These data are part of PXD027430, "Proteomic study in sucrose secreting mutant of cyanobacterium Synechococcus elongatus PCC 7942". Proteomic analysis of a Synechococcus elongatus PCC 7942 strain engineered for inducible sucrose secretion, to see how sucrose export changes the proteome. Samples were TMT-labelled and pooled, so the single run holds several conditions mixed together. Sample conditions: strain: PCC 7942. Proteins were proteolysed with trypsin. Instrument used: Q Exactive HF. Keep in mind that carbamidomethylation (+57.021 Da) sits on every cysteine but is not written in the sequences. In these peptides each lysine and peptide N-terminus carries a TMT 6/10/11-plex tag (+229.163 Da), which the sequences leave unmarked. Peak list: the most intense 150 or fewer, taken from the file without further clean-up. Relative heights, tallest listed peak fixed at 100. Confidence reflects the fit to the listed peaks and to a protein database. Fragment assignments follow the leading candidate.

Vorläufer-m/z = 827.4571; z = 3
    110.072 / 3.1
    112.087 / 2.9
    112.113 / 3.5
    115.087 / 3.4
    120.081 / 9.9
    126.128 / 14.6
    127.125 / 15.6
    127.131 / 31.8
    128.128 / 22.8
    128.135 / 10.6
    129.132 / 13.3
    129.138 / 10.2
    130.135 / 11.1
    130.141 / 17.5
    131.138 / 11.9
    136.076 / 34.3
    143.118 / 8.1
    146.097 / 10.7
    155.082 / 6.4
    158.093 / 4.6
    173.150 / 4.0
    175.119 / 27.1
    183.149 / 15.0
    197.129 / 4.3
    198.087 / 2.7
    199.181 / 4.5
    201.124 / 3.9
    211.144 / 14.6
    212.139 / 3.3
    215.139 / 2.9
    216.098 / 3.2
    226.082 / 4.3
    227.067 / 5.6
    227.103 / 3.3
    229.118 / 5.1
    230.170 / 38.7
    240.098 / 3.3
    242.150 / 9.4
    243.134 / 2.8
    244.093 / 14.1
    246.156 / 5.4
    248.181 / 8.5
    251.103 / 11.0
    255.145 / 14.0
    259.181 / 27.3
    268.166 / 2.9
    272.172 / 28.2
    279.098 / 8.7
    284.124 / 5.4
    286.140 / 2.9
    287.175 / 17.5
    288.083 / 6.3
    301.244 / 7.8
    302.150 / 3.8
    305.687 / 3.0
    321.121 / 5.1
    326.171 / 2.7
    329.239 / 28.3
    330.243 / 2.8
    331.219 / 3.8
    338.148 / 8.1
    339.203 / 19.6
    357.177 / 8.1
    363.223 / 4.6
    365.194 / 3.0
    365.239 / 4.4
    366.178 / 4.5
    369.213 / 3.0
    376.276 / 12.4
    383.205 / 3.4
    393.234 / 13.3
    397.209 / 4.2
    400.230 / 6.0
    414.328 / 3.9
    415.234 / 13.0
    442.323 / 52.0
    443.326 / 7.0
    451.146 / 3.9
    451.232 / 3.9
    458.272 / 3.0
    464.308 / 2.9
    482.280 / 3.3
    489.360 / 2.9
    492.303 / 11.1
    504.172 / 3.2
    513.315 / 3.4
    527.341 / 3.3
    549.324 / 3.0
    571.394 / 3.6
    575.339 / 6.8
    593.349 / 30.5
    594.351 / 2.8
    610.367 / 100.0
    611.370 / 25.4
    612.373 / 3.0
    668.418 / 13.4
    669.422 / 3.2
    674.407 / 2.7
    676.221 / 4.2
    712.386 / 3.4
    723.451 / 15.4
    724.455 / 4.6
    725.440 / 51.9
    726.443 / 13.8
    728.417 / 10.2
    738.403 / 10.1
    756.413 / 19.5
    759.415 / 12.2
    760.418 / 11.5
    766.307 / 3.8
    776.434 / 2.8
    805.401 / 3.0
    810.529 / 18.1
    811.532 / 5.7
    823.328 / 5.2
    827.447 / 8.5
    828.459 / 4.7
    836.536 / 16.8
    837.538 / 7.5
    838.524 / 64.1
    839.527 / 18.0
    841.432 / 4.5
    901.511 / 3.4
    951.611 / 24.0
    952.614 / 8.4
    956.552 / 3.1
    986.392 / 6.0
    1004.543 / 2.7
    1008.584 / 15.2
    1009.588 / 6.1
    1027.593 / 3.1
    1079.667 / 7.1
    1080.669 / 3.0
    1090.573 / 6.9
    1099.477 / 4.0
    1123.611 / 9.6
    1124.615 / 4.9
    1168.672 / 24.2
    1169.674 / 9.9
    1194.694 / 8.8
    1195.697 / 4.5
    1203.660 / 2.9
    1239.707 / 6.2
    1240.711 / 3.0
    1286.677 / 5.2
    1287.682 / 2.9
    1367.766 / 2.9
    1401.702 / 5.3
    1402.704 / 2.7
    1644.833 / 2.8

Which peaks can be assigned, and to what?
175.119 (y1 +R); 272.172 (y2 +P); 400.230 (y3 +Q); 513.315 (y4 +L); 610.367 (y5 +P); 305.687 (y5^2); 723.451 (y6 +I); 836.536 (y7 +L); 1008.584 (y9 +GD); 1123.611 (y10 +D); 1286.677 (y11 +Y); 1401.702 (y12 +D); 329.239 (b1 +V); 442.323 (b2 +L); 668.418 (b4 +PE); 725.440 (b5 +G); 838.524 (b6 +L); 951.611 (b7 +I); 1079.667 (b8 +Q); 1194.694 (b9 +D); 1644.833 (b13); 158.093 (y1-NH3); 255.145 (y2-NH3); 383.205 (y3-NH3); 301.244 (a1); 414.328 (a2); 810.529 (a6); 183.149 (int(LP-CO)); 201.124 (int(DL-CO)); 211.144 (int(LP)); 216.098 (int(QD-CO)); 227.103 (int(PE)); 229.118 (int(DL)); 242.150 (int(IQ)); 244.093 (int(QD)); 251.103 (int(DY-CO)); 279.098 (int(DY)); 284.124 (int(PEG)); 286.140 (int(GDL)); 288.083 (int(DGD)); 339.203 (int(PLQ)); 357.177 (int(IQD)); 397.209 (int(LPEG)); 451.146 (int(DYDG)); 112.087 (imm(R-NH3)); 136.076 (imm(Y)); 230.170 (intact tag); 126.128 (reporter ion); 127.125 (reporter ion); 127.131 (reporter ion); 128.128 (reporter ion); 128.135 (reporter ion); 129.132 (reporter ion); 129.138 (reporter ion); 130.135 (reporter ion); 130.141 (reporter ion); 131.138 (reporter ion); 330.243 (b1+i); 443.326 (b2+i); 611.370 (y5+i); 612.373 (y5+2i); 669.422 (b4+i); 724.455 (y6+i); 726.443 (b5+i); 811.532 (a6+i); 837.538 (y7+i); 839.527 (b6+i); 952.614 (b7+i); 1009.588 (y9+i); 1080.669 (b8+i); 1124.615 (y10+i); 1195.697 (b9+i); 1287.682 (y11+i); 1402.704 (y12+i)

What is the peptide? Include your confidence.
- VLPEGLIQDYDGDLIPLQPR - secure

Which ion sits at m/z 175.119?
The identity of the m/z 175.119 peak is y1: the last residue (R), charge 1+.

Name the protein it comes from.
Peptidase M14, carboxypeptidase A (SEC0015, Q8KPU3), residues 194 to 213.

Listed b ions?
b1, b2, b4, b5, b6, b7, b8, b9 and b13.